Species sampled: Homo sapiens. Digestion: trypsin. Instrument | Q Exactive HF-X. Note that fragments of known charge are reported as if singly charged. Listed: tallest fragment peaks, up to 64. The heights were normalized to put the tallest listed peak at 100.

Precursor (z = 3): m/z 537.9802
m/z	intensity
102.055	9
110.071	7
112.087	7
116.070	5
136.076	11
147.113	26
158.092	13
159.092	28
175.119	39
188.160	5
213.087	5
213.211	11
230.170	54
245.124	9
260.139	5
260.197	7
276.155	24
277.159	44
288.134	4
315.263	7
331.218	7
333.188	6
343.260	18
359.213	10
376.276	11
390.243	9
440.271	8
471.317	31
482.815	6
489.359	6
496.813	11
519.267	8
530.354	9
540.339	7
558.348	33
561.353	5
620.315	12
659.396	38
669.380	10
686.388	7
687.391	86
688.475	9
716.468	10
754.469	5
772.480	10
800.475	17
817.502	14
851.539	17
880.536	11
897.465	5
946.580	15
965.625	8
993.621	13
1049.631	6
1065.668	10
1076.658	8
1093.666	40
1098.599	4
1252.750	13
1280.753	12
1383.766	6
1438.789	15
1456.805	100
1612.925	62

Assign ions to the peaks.
tag ion (230.170), b5 (1093.666), y1 (175.119), Imm-W (159.092), a3 (851.539), y1-NH3 (158.092), y5 (620.315), Imm-Y (136.076), b4^2+ (496.813), b2 (716.468), b1 (359.213), a5 (1065.668), a2 (688.475), Imm-E (102.055), y2-NH3 (245.124), b3^2+ (440.271), y4 (519.267), Imm-R-NH3 (112.087), a1 (331.218), y3 (333.188), y4^2+ (260.139)

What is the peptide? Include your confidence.
[TMT6plex]-EK[TMT6plex]YLTWASR
Assignment confidence: confident
Also possible: none close

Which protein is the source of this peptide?
Immunoglobulin alpha-2 heavy chain (P0DOX2), residues 376 to 384 (shared; other genes: 2).